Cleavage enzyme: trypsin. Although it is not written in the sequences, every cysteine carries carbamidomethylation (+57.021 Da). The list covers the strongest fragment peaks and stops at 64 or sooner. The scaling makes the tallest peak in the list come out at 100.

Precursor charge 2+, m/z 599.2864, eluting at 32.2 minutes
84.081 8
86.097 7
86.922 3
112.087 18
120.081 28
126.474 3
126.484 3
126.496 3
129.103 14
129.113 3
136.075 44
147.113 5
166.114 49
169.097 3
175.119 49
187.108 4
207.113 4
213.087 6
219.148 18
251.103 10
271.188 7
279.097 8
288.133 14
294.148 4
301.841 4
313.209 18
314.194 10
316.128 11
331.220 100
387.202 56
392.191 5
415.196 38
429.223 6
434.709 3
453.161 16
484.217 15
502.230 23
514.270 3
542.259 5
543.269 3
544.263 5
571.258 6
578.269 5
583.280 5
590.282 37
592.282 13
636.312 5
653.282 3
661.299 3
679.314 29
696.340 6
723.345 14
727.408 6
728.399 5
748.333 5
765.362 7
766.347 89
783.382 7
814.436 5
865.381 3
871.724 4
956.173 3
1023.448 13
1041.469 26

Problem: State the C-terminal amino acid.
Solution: Arginine, written R.

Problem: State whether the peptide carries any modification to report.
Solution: Yes. Modification list: cyclisation to pyroglutamate on the N-terminus.

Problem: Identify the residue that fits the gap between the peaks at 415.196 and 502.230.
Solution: Observed 87.034, residue mass 87.032, matched to serine (S).

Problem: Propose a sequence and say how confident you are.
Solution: {"[-17.0265]-QGFVSSYDRR": "99%"}

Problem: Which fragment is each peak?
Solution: imm(R-NH3) (112.087), imm(F) (120.081), imm(R) (129.113), imm(Y) (136.075), VS-H2O internal (169.097), y1 (175.119), VS internal (187.108), SY internal (251.103), YD internal (279.097), a3 (288.133), y2-H2O (313.209), y2-NH3 (314.194), b3 (316.128), y2 (331.220), a4 (387.202), y6++ (392.191), b4 (415.196), y3-NH3 (429.223), SSYD internal (453.161), b5-H2O (484.217), b5 (502.230), b6-H2O (571.258), precursor-H2O++ (590.282), y4-NH3 (592.282), y5-NH3 (679.314), y5 (696.340), y6-H2O (765.362), y6-NH3 (766.347), y6 (783.382), b9 (1023.448)

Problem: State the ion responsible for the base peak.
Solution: The ion y2 accounts for m/z 331.220: the last 2 residues (RR), charge 1+.

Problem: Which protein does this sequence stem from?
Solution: Endonuclease (SMACR_00121, A0A8S8ZVN5), residues 99 to 108.

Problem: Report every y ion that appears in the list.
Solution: y1, y2, y5 and y6.

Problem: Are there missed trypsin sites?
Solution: The enzyme failed to cut after R9, giving a count of 1.